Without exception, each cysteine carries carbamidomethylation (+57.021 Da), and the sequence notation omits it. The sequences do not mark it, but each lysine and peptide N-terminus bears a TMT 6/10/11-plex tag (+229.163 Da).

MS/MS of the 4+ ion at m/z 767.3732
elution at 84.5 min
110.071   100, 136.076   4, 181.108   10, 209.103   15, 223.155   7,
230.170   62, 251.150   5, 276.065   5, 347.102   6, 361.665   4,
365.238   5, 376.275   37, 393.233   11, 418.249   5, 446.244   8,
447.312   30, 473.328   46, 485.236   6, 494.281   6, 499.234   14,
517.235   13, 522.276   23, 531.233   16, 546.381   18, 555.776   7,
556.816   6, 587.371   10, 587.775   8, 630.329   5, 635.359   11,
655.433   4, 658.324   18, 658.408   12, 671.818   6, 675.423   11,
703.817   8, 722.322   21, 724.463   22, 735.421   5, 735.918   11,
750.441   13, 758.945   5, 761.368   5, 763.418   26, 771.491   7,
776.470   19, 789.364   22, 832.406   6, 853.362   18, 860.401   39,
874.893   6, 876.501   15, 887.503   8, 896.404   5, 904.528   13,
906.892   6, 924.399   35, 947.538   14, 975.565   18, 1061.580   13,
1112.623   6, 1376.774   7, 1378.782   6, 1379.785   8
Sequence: SEM[+15.9949]EMAHLYSLCDAAHAQTEVAK
Estimated confidence: high, 99%
Molecular formula: C124[13C]8H210N32[15N]2O43S3; Calculated mass: 3065.4662 Da; Bonds covered: 15 of 22; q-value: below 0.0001; Neutral mass: 3065.464 Da; Stretches of unproven order: S1-E2, M3-E4, Y9-D13
Fragment matches:
110.071   100 <Imm-H>, 136.076   4 <Imm-Y>, 181.108   10 <int(AH-CO)>, 209.103   15 <int(AH)>, 223.155   7 <int(HL-CO)>,
230.170   62 <whole tag>, 251.150   5 <int(HL)>, 276.065   5 <int(CD)>, 347.102   6 <int(CDA)>, 361.665   4 <unassigned>,
365.238   5 <unassigned>, 376.275   37 <y1>, 393.233   11 <unassigned>, 418.249   5 <a2>, 446.244   8 <b2>,
447.312   30 <y2>, 473.328   46 <unassigned>, 485.236   6 <unassigned>, 494.281   6 <unassigned>, 499.234   14 <unassigned>,
517.235   13 <unassigned>, 522.276   23 <unassigned>, 531.233   16 <b7 2+>, 546.381   18 <y3>, 555.776   7 <unassigned>,
556.816   6 <y8 2+>, 587.371   10 <unassigned>, 587.775   8 <b8 2+>, 630.329   5 <unassigned>, 635.359   11 <unassigned>,
655.433   4 <unassigned>, 658.324   18 <b4-CH4SO>, 658.408   12 <unassigned>, 671.818   6 <unassigned>, 675.423   11 <y4>,
703.817   8 <b10-H2O 2+>, 722.322   21 <b4>, 724.463   22 <unassigned>, 735.421   5 <unassigned>, 735.918   11 <unassigned>,
750.441   13 <unassigned>, 758.945   5 <unassigned>, 761.368   5 <unassigned>, 763.418   26 <unassigned>, 771.491   7 <unassigned>,
776.470   19 <y5>, 789.364   22 <b5-CH4SO>, 832.406   6 <unassigned>, 853.362   18 <b5>, 860.401   39 <b6-CH4SO>,
874.893   6 <unassigned>, 876.501   15 <unassigned>, 887.503   8 <y6-NH3>, 896.404   5 <a6>, 904.528   13 <y6>,
906.892   6 <b13 2+>, 924.399   35 <b6>, 947.538   14 <unassigned>, 975.565   18 <y7>, 1061.580   13 <unassigned>,
1112.623   6 <y8>, 1376.774   7 <unassigned>, 1378.782   6 <unassigned>, 1379.785   8 <unassigned>

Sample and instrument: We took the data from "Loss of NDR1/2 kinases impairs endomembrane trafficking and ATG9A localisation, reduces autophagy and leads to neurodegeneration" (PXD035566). The analysed material came from Mus musculus. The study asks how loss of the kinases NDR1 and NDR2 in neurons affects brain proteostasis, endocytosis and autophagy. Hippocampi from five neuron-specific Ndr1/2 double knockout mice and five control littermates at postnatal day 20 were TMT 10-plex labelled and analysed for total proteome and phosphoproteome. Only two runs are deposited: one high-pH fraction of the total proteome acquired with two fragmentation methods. The sample: strain: C57BL/6J background; material: hippocampus; time: postnatal day 20; extract: total proteome (phospho-enrichment flow-through), high-pH reversed-phase fraction; tmt mix: 5 control and 5 Ndr1/2 double knockout hippocampi; fraction: high-pH fraction 4. The enzyme used for digestion was trypsin. Peptides were fragmented with HCD and the spectra were recorded on Orbitrap Eclipse.